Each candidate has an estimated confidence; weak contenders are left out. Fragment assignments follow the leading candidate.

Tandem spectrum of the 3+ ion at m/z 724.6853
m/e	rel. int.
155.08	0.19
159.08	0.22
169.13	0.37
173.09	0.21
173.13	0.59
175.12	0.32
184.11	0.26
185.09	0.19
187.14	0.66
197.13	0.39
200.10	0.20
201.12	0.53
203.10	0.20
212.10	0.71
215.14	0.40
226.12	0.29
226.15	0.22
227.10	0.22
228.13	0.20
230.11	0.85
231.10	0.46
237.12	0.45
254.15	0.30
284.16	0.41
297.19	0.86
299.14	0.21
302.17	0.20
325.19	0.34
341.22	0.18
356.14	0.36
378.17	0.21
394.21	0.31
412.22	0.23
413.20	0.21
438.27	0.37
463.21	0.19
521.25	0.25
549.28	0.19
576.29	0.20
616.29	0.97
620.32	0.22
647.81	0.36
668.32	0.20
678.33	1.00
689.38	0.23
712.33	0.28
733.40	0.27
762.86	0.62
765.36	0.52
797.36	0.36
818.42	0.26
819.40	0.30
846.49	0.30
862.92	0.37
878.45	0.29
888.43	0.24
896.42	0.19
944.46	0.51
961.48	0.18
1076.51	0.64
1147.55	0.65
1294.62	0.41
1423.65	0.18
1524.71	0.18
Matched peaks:
* 175.12 = y1 +R
* 678.33 = y7
* 765.36 = y8 +S
* 878.45 = y9 +L
* 230.11 = b3 +AGT
* 212.10 = b3-H2O
* 325.19 = b4-H2O
* 412.22 = b5-H2O
* 284.16 = int TLS-H2O
* 302.17 = int TLS
* 378.17 = int TEF
Peptide call: AGTLSITEFADM(+57.02)LSGNAGGFR
Assignment confidence: very low, 25%
Precursor neutral mass: 2171.034 Da

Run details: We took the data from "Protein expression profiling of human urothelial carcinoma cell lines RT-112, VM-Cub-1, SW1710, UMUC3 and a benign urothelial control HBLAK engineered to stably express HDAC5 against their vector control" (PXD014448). Organism of origin: Homo sapiens. Sample conditions: strain: UM-UC-3; material: cultured cells; genotype: empty vector control; health: urothelial carcinoma; medium: DMEM GlutaMAX with 10% fetal calf serum. The proteins had been digested by trypsin. Acquired on Q Exactive with HCD.